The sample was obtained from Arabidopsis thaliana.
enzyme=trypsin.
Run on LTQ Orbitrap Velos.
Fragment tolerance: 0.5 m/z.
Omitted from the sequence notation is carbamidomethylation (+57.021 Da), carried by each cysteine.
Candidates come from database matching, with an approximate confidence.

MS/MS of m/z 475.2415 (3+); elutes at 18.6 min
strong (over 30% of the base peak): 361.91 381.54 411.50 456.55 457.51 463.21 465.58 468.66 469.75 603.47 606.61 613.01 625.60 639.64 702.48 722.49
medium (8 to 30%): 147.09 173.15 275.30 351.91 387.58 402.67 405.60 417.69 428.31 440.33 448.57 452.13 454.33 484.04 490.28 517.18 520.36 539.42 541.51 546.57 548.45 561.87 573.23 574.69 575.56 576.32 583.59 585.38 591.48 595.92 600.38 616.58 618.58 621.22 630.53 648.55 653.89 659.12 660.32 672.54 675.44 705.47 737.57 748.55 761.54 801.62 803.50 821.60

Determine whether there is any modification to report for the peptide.
Yes. On the peptide: oxidation on M9.

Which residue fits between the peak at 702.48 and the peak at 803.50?
gap=101.02; residue=threonine (T); residue mass=101.05

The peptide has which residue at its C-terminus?
K (lysine).

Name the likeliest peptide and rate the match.
1. SSSEVLVTM[Oxidation]QAQK, probability 99%

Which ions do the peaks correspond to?
147.09 = y1 or a2; 275.30 = y2; 351.91 = b7^2; 361.91 = y6^2; 411.50 = y7^2; 490.28 = b5; 575.56 = b11^2; 603.47 = b6 or y5-18; 621.22 = y5; 625.60 = y11^2; 639.64 = b12^2; 702.48 = b7; 722.49 = y6; 803.50 = b8; 821.60 = y7

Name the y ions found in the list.
y2, y5, y6, y7 and y11.

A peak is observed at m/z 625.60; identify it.
m/z 625.60, ion y11^2, the last 11 residues (SEVLVTMQAQK), charge 2+.

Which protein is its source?
Vesicle-associated protein 1-2 (PVA12, Q9SHC8), residues 62 to 74.